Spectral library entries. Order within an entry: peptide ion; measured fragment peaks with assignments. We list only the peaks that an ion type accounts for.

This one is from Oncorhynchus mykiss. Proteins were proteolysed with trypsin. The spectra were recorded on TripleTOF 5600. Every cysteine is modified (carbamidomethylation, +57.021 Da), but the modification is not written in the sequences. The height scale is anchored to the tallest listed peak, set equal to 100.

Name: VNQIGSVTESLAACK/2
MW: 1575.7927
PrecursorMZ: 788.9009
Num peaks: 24
214.118 11 b2
243.110 13 NQ internal
307.141 22 y2
314.189 6 a3
342.178 40 b3
356.196 5 NQI internal
378.185 16 y3
449.214 16 y4
455.260 5 b4
562.303 6 y5
599.319 5 b6
649.341 10 y6
778.368 6 y7
861.406 5 y8-H2O
879.431 33 y8
978.504 6 y9
1065.527 10 y10
1104.522 5 y11-H2O
1122.553 100 y11
1199.631 2 b12
1218.610 2 y12-NH3
1235.623 22 y12
1345.667 5 y13-H2O
1363.706 2 y13
Est. probability: 99%

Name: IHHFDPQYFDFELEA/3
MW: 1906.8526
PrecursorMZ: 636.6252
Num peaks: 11
388.207 22 b3
392.146 18 DFE internal
400.158 55 HFD internal
519.741 31 b8^2+
650.782 60 b10^2+
747.363 24 b6
875.403 93 b7
1038.489 65 b8
1300.560 100 b10
1447.631 13 b11
1576.691 48 b12
Est. probability: 98%

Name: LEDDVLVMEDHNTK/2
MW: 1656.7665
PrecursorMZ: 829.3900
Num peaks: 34
213.160 11 VL internal
215.137 27 a2
231.062 5 DD internal
243.137 18 b2
252.108 9 HN internal
328.189 9 DVL internal
342.093 15 EDD-H2O internal
344.196 8 y3-H2O
345.177 7 y3-NH3
358.167 10 b3
360.105 15 EDD internal
362.205 14 y3
367.134 7 DHN internal
443.212 23 DDVL internal
459.174 22 EDDV internal
473.188 43 b4
482.231 10 y4-NH3
499.258 37 y4
554.238 8 b5-H2O
572.256 35 b5
596.270 9 y5-H2O
614.292 17 y5
685.343 11 b6
726.298 18 y6-NH3
743.335 30 y6
772.846 7 y13^2+
784.412 9 b7
856.365 17 y7-H2O
857.333 15 y7-NH3
874.376 82 y7
973.434 88 y8
1068.516 16 y9-H2O
1086.529 100 y9
1415.647 25 y12
Est. probability: 99%